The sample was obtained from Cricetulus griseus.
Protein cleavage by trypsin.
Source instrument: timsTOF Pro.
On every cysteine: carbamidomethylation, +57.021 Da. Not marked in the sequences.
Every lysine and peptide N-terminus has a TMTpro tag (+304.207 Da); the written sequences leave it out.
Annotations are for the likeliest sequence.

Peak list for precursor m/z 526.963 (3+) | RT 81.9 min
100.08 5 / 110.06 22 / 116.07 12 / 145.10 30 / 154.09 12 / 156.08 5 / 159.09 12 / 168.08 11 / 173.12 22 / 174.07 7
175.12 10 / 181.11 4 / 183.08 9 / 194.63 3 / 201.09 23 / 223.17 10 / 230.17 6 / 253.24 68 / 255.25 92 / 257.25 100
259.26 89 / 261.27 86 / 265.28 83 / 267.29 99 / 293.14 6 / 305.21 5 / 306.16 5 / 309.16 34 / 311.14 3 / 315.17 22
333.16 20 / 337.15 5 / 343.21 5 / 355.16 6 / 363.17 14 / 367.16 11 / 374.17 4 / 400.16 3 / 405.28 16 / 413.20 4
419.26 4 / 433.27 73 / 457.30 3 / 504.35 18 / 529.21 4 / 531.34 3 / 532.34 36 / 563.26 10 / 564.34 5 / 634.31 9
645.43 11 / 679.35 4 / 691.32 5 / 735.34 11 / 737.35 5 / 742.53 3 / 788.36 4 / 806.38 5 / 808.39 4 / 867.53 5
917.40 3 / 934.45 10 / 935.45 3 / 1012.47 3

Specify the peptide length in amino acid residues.
Length: 11 residues.

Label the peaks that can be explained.
305.21 = whole tag, 306.16 = y2, 405.28 = a1, 433.27 = b1, 504.35 = a2, 532.34 = b2, 563.26 = y4, 645.43 = b3, 735.34 = y6, 788.36 = y7-H2O, 806.38 = y7, 934.45 = y8

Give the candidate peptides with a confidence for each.
QVIQATAEQMR [90%]

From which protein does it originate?
Ubiquitin-associated protein 2 (Ubap2, A0A8C2MDT5), residues 30 to 40 (shared; other genes: 1).

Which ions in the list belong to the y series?
y2, y4, y6, y7 and y8.

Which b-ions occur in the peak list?
b1, b2 and b3.

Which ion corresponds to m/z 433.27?
m/z 433.27: b1, the first residue (Q), charge 1+.